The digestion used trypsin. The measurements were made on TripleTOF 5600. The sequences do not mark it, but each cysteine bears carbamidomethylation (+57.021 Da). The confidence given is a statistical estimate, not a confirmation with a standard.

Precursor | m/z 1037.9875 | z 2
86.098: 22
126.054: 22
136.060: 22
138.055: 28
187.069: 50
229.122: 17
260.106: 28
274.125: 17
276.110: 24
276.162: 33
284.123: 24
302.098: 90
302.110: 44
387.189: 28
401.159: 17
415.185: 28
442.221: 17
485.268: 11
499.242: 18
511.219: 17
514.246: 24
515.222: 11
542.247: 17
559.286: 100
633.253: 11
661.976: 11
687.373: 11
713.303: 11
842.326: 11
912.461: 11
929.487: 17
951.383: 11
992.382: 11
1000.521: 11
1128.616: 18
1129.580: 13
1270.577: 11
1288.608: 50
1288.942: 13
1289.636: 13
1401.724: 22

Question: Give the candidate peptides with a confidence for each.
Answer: {"DADIVCICAGANQKPGETR": "very high"}

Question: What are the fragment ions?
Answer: 276.162 [y_2] | 559.286 [y_5] | 687.373 [y_6] | 929.487 [y_8] | 1000.521 [y_9] | 1288.608 [y_12] | 187.069 [b_2] | 302.098 [b_3] | 415.185 [b_4] | 514.246 [b_5] | 542.247 [y_5-NH3] | 912.461 [y_8-NH3] | 1270.577 [y_12-H2O] | 387.189 [a_4] | 260.106 [internal-VC] | 284.123 [internal-PGE] | 86.098 [imm. L/I]

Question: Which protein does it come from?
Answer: L-lactate dehydrogenase (ldh, P13714), residues 73 to 91.

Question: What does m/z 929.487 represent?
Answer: At m/z 929.487: y_8, corresponding to the last 8 residues (NQKPGETR), charge 1+.

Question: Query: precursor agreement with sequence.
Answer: +1.6 ppm, based on a calculated m/z of 1037.9859.